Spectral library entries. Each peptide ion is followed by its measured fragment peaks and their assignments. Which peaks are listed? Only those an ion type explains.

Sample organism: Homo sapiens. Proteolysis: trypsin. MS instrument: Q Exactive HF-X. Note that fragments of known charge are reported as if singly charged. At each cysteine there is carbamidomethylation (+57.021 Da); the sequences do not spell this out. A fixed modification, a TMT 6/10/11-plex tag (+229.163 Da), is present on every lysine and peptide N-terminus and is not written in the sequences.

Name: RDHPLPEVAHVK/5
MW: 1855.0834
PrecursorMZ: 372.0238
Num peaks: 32
110.0713 32 Imm-H
181.1084 3 internal-AH-CO
199.1078 9 internal-PE-CO
209.1035 7 internal-AH
209.1397 3 internal-HV-CO
213.4575 4 b3(3+)
227.1028 20 internal-PE
230.1703 14 intact tag
235.1193 3 internal-HP
237.1347 2 internal-HV
245.8084 2 b4(3+)
308.1718 5 internal-VAH
310.6784 5 b3-H2O(2+)
326.1713 10 internal-PEV
376.2759 52 y1
397.2086 3 internal-PEVA
475.3445 33 y2
501.2987 55 b2
534.2675 4 internal-PEVAH
610.3630 17 a3
612.4037 32 y3
621.3300 10 b3-NH3
638.3577 100 b3
683.4404 16 y4
735.4107 16 b4
782.5099 6 y5
820.4999 47 a5
848.4941 16 b5
893.5424 5 y6-H2O
911.5519 5 y6
1008.6043 15 y7
1074.5892 2 b7
Estimated probability: 0.99

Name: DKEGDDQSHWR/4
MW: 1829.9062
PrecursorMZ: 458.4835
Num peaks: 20
101.0709 4 Imm-Q
102.0549 5 Imm-E
110.0712 100 Imm-H
112.0868 4 Imm-R-NH3
158.0924 9 y1-NH3
175.1189 30 y1
230.1701 15 intact tag
249.6322 7 y3(2+)
344.1716 3 y2-NH3
345.1972 3 b1
361.1980 19 y2
498.2568 11 y3
585.2889 12 y4
696.3204 8 y5-NH3
702.4548 5 b2
831.4963 5 b3
888.5186 6 b4
1003.5455 21 b5
1118.5726 32 b6
1246.6307 4 b7
Estimated probability: 0.99

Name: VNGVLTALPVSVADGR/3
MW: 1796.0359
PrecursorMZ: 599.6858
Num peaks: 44
112.0869 3 Imm-R-NH3
158.0925 5 y1-NH3
159.1128 4 internal-VS-CO
169.1336 29 internal-PV-CO
173.0922 3 internal-TA
175.1190 13 y1
187.1077 6 internal-VS
197.1285 35 internal-PV
215.1139 4 y2-NH3
215.1391 3 internal-LT
230.1703 17 intact tag
232.1405 69 y2
266.1501 8 internal-PVS-H2O
284.1616 14 internal-PVS
301.2435 4 a1
329.2385 10 b1
330.1411 4 y3-NH3
347.1673 4 y3
373.1718 2 internal-SVAD
383.2296 3 internal-TALP
401.1778 4 y4-NH3
418.2044 7 y4
443.2816 8 b2
454.2653 2 internal-PVSVA
472.3074 3 a3
500.3031 54 b3
517.2729 6 y5
569.2935 2 internal-PVSVAD
604.3050 38 y6
684.4606 3 a5
703.3732 14 y7
712.4557 40 b5
782.4152 2 y8-H2O
783.4055 5 y8-NH3
785.5091 2 a6
795.4929 61 b6-H2O
800.4263 100 y8
813.5033 40 b6
856.5468 4 a7
866.5300 15 b7-H2O
884.5406 25 b7
913.5106 6 y9
997.6232 4 b8
1085.5947 2 y11
Estimated probability: 0.99